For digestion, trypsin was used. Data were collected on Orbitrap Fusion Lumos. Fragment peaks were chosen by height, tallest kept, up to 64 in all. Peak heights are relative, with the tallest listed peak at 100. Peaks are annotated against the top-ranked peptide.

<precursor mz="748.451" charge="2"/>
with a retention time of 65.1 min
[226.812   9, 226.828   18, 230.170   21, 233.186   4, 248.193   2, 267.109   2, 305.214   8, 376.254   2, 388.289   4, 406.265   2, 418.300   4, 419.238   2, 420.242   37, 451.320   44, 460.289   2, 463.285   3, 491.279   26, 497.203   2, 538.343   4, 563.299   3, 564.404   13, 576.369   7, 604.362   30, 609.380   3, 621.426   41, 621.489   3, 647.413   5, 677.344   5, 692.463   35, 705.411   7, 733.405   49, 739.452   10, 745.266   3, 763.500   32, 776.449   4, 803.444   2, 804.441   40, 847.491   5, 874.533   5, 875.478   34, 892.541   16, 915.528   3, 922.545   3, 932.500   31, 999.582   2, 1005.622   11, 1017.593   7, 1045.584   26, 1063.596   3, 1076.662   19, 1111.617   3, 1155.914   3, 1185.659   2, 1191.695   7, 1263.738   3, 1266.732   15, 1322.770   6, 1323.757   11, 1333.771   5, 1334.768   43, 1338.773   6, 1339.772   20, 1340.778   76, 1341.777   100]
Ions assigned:
  451.32 y1 +K[+304.2071]
  564.40 y2 +L
  621.43 y3 +G
  692.46 y4 +A
  763.50 y5 +A
  892.54 y6 +E
  1005.62 y7 +L
  1076.66 y8 +A
  420.24 b1 +[+304.2071]-D
  491.28 b2 +A
  604.36 b3 +L
  733.41 b4 +E
  804.44 b5 +A
  875.48 b6 +A
  932.50 b7 +G
  1045.58 b8 +L
  874.53 y6-H2O
  463.29 a2
  576.37 a3
  705.41 a4
  776.45 a5
  1017.59 a8
  739.45 prec-H2O++
  305.21 cleaved tag
Proposed peptide: [+304.2071]-DALEAAGLK[+304.2071], probability 99%
Mods: a TMTpro tag on the N-terminus and a TMTpro tag on K9
Calculated monoisotopic mass: 1494.8903 Da
Share of listed intensity explained: 56%
Bonds covered: 8 of 8
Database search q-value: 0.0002